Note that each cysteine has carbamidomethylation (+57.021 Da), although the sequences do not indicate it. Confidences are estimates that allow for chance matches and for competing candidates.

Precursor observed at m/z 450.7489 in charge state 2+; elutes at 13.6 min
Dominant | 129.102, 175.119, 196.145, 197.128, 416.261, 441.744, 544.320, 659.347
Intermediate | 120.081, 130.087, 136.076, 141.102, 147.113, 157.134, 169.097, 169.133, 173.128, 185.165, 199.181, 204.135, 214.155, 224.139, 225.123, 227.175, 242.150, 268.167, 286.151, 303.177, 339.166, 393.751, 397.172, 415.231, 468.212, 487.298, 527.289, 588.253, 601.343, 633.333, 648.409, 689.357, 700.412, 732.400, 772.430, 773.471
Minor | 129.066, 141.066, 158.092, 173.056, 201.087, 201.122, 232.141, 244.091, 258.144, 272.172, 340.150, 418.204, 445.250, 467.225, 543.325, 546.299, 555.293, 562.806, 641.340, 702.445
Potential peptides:
#1 QLDGALQR (99%)
Elemental formula: C37H65N13O13; Precursor mass error: +0.9 ppm; Share of listed intensity explained: 52%; Neutral mass: 899.483 Da; Order taken from the database: none
Peak labels: int. GA at 129.066; y1-NH3 at 158.092; int. DG at 173.056; y1 at 175.119; a2 at 214.155; b2-H2O at 224.139; b2-NH3 at 225.123; b2 at 242.150; int. DGA at 244.091; y2-NH3 at 286.151; y2 at 303.177; b3-H2O at 339.166; b3-NH3 at 340.150; b4-NH3 at 397.172; y3 at 416.261; prec-H2O++ at 441.744; b5-H2O at 467.225; b5-NH3 at 468.212; y4 at 487.298; y5-NH3 at 527.289; y5 at 544.320; y6-H2O at 641.340; y6 at 659.347; y7 at 772.430

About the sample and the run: The protein sample was treated with trypsin for digestion. Ion dissociation was performed by HCD.